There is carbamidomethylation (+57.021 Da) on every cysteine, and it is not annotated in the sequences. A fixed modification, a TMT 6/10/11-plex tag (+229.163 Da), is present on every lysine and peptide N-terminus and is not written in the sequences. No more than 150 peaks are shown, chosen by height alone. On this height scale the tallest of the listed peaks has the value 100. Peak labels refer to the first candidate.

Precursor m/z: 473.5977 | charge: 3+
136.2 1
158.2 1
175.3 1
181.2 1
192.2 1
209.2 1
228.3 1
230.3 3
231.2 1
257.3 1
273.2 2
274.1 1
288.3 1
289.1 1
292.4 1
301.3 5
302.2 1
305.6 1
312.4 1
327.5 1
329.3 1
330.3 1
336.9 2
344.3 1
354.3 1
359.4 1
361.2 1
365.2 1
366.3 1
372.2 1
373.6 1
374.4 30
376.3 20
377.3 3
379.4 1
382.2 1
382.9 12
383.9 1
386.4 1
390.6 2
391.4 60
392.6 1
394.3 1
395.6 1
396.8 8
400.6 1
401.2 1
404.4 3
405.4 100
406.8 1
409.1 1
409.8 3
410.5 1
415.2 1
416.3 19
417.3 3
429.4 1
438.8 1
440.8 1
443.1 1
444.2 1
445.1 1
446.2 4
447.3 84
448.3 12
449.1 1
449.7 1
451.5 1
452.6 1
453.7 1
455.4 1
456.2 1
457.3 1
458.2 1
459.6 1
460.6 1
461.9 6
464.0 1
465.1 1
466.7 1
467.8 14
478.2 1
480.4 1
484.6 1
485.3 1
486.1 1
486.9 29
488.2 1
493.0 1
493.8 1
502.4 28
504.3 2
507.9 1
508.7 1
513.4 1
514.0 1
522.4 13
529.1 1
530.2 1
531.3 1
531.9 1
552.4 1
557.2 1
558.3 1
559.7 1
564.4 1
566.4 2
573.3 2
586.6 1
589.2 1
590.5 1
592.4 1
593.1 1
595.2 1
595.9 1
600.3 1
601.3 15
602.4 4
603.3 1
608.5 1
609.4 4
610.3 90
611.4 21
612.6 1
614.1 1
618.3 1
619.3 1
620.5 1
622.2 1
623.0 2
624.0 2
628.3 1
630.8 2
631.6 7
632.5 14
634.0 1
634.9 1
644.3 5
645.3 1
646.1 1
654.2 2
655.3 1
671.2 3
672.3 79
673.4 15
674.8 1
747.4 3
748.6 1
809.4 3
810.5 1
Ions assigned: [(405.4, "b(6)++"), (610.3, "y(3)+"), (447.3, "y(2)+"), (672.3, "b(5)+"), (374.4, "y(4)++"), (486.9, "b(7)++"), (502.4, "y(7)++"), (611.4, "y(3)+ 13C"), (376.3, "y(1)+"), (416.3, "b(2)+"), (673.4, "b(5)+ 13C"), (601.3, "b(4)+"), (467.8, "p-H2O+++"), (522.4, "b(8)++"), (448.3, "y(2)+ 13C"), (602.4, "b(4)+ 13C"), (409.8, "y(5)++"), (747.4, "y(4)+"), (417.3, "b(2)+ 13C"), (809.4, "b(6)+"), (377.3, "y(1)+ 13C"), (748.6, "y(4)+ 13C"), (810.5, "b(6)+ 13C")]
First choice: ADANAHYAK - 99%
Modifications: only the fixed ones
Elemental formula: C57[13C]8H101N15[15N]2O18
Calculated mass: 1417.7720 Da
Bonds covered: 6 of 8
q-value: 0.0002
Neutral mass: 1417.771 Da

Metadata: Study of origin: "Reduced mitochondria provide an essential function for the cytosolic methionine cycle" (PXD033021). The sample was prepared from Paratrimastix pyriformis. Sample conditions: material: cells; tmt channels: differential centrifugation subcellular fractions (LOPIT). Peptides were produced with trypsin as the protease. Precursors were fragmented using CID; instrument: Orbitrap Fusion. MS2 resolution: low (0.5 m/z tolerance).